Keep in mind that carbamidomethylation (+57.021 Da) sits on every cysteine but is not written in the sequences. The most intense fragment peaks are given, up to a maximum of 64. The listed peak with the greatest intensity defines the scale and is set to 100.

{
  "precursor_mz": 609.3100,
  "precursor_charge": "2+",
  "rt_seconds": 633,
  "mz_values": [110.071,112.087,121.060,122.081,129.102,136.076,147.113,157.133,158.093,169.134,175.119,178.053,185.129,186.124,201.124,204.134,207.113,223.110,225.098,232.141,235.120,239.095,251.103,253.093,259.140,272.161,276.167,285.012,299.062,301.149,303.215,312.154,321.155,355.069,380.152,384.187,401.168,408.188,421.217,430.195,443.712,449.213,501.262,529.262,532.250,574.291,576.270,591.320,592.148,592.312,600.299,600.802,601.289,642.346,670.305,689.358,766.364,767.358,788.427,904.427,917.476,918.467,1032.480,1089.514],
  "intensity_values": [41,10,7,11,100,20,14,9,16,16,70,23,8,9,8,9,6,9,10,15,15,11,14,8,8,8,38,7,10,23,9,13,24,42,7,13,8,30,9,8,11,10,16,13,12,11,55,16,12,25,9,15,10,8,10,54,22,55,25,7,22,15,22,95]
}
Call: KGDEVIGNETR - 99%
Mods: none
Formula: C49H84N16O20
Theoretical neutral mass: 1216.6048 Da
Precursor error: +0.5 ppm
Intensity explained: 40%
Bonds covered: 8 of 10
Neutral mass: 1216.605 Da
Residues whose order the peaks leave open: G7-E9
Fragment matches: 112.087 -> R-NH3 immonium, 158.093 -> y1-NH3, 175.119 -> y1, 186.124 -> b2, 259.140 -> y2-NH3, 276.167 -> y2, 301.149 -> b3, 401.168 -> int(GDEV), 430.195 -> b4, 529.262 -> b5, 576.270 -> y5, 600.299 -> precursor-H2O^2, 600.802 -> precursor-NH3^2, 642.346 -> b6, 689.358 -> y6, 788.427 -> y7, 917.476 -> y8, 1032.480 -> y9, 1089.514 -> y10

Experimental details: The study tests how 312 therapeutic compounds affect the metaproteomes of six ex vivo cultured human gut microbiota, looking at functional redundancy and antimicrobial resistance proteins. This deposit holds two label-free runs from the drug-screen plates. Conditions of this sample: organism: human gut metagenome; material: feces (ex vivo cultured gut microbiota). The digest was prepared with trypsin. Instrument used: Orbitrap Exploris 480. Fragmentation used: HCD.